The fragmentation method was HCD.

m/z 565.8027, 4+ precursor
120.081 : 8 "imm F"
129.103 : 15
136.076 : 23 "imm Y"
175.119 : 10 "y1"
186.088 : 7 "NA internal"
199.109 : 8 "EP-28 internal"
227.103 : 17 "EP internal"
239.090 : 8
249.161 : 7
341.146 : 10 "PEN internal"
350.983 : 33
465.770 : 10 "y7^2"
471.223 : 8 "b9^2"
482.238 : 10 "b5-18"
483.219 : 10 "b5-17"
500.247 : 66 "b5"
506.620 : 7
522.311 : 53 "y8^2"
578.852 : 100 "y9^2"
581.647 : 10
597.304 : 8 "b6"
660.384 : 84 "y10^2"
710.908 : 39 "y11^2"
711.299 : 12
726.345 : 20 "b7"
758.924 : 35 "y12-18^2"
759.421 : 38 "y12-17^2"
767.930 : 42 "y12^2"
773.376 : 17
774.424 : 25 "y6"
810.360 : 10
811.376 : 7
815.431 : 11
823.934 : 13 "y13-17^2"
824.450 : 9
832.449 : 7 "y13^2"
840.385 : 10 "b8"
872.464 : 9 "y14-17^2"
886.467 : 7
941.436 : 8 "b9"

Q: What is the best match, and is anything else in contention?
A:
* KNAGEPENTYILRPVFQQR: 0.99

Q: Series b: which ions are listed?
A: b5, b6, b7, b8 and b9.

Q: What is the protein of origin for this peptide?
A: Dynein light chain Tctex-type protein 2B (DYNLT2B, Q8WW35), residues 20 to 38.